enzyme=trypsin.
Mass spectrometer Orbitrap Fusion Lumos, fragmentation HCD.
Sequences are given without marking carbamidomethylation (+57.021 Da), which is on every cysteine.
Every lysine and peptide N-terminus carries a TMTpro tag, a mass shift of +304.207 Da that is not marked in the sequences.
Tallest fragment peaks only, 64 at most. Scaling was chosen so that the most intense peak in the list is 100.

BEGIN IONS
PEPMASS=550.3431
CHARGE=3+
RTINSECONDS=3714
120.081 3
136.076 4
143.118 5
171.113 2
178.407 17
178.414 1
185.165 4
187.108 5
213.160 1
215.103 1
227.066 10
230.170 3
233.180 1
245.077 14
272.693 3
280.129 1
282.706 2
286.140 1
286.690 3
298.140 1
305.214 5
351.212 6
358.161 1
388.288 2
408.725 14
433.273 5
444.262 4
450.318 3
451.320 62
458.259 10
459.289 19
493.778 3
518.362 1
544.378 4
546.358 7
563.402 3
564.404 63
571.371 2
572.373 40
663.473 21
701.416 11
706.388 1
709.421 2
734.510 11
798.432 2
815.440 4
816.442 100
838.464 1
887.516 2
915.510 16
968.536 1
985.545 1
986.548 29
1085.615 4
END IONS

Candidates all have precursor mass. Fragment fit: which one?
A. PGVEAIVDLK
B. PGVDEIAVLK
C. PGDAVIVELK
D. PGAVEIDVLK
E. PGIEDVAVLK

E - PGIEDVAVLK. Count the b and y ions that match: 5 for A, 9 for B, 5 for C, 7 for D and 12 for E.

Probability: 0.99
Peak identities: [(143.118, "int(GI-CO)"), (171.113, "int(GI)"), (185.165, "int(VL-CO)"), (187.108, "int(DV-CO)"), (213.160, "int(VL)"), (215.103, "int(DV)"), (227.066, "int(ED-H2O)"), (245.077, "int(ED)"), (282.706, "y2²⁺"), (286.140, "int(DVA)"), (305.214, "whole tag"), (358.161, "int(IED)"), (451.320, "y1"), (459.289, "b2"), (544.378, "a3"), (564.404, "y2"), (572.373, "b3"), (663.473, "y3"), (701.416, "b4"), (734.510, "y4"), (798.432, "b5-H2O"), (816.442, "b5"), (887.516, "a6"), (915.510, "b6"), (968.536, "b7-H2O"), (986.548, "b7"), (1085.615, "b8")]